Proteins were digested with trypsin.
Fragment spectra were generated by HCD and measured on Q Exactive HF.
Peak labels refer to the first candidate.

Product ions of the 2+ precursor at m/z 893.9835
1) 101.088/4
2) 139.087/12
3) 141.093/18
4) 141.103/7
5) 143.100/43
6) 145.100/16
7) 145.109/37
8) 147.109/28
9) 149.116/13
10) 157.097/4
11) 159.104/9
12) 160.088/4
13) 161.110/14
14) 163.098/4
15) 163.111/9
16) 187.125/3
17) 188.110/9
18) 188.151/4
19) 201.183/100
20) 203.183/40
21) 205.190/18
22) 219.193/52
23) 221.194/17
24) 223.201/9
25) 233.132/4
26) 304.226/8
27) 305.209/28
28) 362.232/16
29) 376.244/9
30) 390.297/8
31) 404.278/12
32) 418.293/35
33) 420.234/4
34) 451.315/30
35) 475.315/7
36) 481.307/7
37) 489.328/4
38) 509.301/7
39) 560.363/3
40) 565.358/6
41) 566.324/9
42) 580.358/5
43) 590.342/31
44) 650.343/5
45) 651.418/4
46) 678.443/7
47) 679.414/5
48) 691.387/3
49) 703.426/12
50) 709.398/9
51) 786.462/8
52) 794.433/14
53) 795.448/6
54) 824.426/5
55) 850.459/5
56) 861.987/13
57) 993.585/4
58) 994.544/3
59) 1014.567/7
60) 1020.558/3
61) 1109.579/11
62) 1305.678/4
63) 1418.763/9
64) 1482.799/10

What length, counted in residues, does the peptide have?
Its length is 10 residues.

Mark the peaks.
y1 +K[iTRAQ8plex] 451.315, y2 +E 580.358, y3 +E 709.398, y4 +D 824.426, b1 +[iTRAQ8plex]-L 418.293, b2 +G 475.315, b3 +D 590.342, b4 +L 703.426, b5 +M[Oxidation] 850.459, y3-H2O 691.387, y9-CH4SO 1305.678, b5-CH4SO 786.462, b7-CH4SO 1014.567, a1 390.297, precursor-CH4SO++ 861.987, intact tag 305.209

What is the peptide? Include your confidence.
1) [iTRAQ8plex]-LGDLM[Oxidation]IDEEK[iTRAQ8plex] - 99%

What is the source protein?
VWFA domain-containing protein (MAE_50360, B0JWX1), residues 265 to 274.

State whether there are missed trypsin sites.
No missed cleavages.

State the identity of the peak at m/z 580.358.
m/z 580.358 is identified as y2, representing the last 2 residues (EK), charge 1+.